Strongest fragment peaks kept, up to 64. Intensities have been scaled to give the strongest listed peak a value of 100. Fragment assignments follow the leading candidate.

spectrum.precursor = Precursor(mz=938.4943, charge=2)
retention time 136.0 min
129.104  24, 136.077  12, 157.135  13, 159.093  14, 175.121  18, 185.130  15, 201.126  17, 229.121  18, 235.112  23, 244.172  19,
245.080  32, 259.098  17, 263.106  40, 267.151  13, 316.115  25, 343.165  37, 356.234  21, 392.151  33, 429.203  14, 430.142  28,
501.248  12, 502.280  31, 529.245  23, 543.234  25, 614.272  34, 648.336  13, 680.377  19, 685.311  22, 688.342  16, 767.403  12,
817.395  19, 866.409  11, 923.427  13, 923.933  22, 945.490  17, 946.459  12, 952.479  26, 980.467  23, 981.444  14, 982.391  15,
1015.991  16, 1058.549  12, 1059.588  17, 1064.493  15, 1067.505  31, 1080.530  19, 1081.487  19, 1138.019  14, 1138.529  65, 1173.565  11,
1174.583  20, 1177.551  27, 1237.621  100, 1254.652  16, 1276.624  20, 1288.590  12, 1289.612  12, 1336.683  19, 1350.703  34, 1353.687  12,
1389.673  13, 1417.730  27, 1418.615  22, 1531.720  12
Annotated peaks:
  1177.551 y10
  1276.624 y11 +V
  185.130 b2 +AI
  356.234 b3 +K[+43.0058]
  129.104 y1-H2O
  1353.687 b12-H2O
  157.135 a2
Proposed peptide: AIK[+43.0058]MLVLDEADEMLNK (0.40)
Precursor neutral mass: 1874.974 Da

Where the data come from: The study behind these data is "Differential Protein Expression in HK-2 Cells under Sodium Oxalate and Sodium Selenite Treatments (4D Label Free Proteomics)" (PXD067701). The sample was obtained from Homo sapiens. Experimental condition: strain: HK-2; material: cells. Digestion of the proteins employed trypsin. Instrument: Q Exactive, HCD.